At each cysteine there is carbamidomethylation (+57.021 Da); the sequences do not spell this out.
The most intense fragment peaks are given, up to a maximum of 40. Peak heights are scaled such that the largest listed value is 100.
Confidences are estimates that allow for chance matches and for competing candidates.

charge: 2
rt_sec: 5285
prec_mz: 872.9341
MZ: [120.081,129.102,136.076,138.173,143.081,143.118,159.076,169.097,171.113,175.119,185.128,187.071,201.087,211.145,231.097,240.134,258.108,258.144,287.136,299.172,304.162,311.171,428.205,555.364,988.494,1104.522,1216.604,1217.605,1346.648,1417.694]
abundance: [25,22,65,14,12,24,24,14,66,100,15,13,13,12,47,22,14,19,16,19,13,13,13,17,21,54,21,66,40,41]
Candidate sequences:
- LGSAAELDDLDLDLER [fairly high]
PTMs: none; Molecular formula: C73H121N19O30; Share of listed intensity explained: 37%; Backbone bonds with an ion: 6 of 15; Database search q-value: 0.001; Neutral mass: 1743.854 Da
Ion assignments: 175.119 is y1; 171.113 is b2; 143.118 is a2; 240.134 is b3-H2O; 1216.604 is y10; 988.494 is y8; 258.144 is b3; 287.136 is y2-NH3; 311.171 is b4-H2O; 304.162 is y2

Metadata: The sample was prepared from Microbacterium sp. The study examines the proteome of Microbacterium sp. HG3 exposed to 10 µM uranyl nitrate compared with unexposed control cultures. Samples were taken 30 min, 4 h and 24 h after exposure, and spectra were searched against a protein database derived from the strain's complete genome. Conditions of this sample: strain: HG3. The digest was prepared with trypsin. For these measurements the instrument was Q Exactive HF.